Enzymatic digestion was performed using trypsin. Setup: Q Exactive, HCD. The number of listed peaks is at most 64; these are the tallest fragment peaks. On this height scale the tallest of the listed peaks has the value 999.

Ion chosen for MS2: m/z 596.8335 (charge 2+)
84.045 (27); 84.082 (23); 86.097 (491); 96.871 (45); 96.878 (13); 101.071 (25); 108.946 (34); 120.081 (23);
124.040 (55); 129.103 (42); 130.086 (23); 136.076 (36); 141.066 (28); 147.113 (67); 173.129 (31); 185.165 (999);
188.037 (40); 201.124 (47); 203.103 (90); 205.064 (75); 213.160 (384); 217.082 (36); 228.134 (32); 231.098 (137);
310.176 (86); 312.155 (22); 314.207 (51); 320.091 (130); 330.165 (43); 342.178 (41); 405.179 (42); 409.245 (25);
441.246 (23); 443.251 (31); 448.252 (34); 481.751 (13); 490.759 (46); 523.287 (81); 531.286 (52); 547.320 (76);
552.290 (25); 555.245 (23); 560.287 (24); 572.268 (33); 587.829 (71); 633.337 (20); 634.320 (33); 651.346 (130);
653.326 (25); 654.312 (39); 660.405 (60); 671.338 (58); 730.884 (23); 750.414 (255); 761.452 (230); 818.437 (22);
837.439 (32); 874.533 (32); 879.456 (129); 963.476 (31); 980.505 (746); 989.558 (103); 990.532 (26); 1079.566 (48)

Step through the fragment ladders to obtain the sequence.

Taking the precursor at m/z 596.8335 with its charge of 2+, we get a neutral mass of 1191.652 Da.

y ladder (C-terminus first), start = water + proton (19.018):
y1 147.113: +128.095 = K
y2 310.176: +163.063 = Y
y3 409.245: +99.069 = V
y4 523.287: +114.042 = N
y5 651.346: +128.059 = Q
y6 750.414: +99.068 = V
y7 879.456: +129.042 = E
y8 980.505: +101.049 = T
y9 1079.566: +99.061 = V
From: last y ion; to: whole peptide (MH+); difference: 113.09 = L/I

b-ion series, N-terminus onward, starting at 1.007 (a proton):
b2 213.160: +212.153 = possibly L/I + V (order not shown)
b3 314.207: +101.047 = T
b4 443.251: +129.044 = E

Peptide match LVTEVQNVYK; calc. mass 1191.650 Da. These steps cannot tell L from I.

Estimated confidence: very strong
Annotated peaks:
- immonium E-H2O, 84.045
- immonium K-NH3, 84.082
- immonium L/I, 86.097
- immonium Q, 101.071
- y1-H2O, 129.103
- y1-NH3, 130.086
- immonium Y, 136.076
- y1, 147.113
- int. VT-CO, 173.129
- a2, 185.165
- int. VT, 201.124
- int. TE-CO, 203.103
- b2, 213.160
- int. VQ, 228.134
- int. TE, 231.098
- y2, 310.176
- int. VTE-H2O, 312.155
- b3, 314.207
- int. VTE, 330.165
- int. VQN, 342.178
- y3, 409.245
- int. VQNV, 441.246
- b4, 443.251
- y8-H2O(2+), 481.751
- y8(2+), 490.759
- y4, 523.287
- y9-H2O(2+), 531.286
- parent-H2O(2+), 587.829
- y5-NH3, 634.320
- y5, 651.346
- y6, 750.414
- y7, 879.456
- y8-NH3, 963.476
- y8, 980.505
- y9, 1079.566
Probable co-eluting peptide: GM[Oxidation]DITIVTTAR, charge 2, m/z 597.31; its peaks: b2 205.064, b3 320.091, y4 448.252, y5 547.320, y6 660.405, y7 761.452, y8 874.533, y9 989.558